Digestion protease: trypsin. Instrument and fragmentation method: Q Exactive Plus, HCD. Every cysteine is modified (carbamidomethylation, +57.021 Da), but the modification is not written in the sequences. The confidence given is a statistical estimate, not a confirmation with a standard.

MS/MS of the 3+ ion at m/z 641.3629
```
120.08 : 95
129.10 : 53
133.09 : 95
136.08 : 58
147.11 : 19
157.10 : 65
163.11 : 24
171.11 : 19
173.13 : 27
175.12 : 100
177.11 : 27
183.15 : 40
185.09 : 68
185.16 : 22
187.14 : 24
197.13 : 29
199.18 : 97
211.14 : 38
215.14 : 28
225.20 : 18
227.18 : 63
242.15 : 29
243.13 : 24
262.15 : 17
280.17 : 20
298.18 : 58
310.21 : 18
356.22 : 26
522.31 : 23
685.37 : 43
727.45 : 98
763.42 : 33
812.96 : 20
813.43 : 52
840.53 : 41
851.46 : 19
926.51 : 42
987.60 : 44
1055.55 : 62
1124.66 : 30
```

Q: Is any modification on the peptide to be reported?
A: No, there is none to report.

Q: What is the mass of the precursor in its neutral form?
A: Computed: 1921.067 Da. Method: (m/z − 1.00728) × 3.

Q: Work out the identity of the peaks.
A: 175.12 = y1, 727.45 = y6, 840.53 = y7, 987.60 = y8, 1124.66 = y9, 763.42 = y13++, 812.96 = y14++, 185.09 = b2, 298.18 = b3, 280.17 = b3-H2O, 157.10 = a2, 242.15 = internal VAA, 310.21 = internal PLV, 120.08 = imm. F

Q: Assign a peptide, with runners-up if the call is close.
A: SPLVAAMQHFLPVLKDR
P(correct): 99%

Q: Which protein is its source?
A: Importin-7 (IPO7, O95373), residues 168 to 184.

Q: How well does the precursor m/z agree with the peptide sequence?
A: The expected m/z is 641.3609, making the error +3.2 ppm.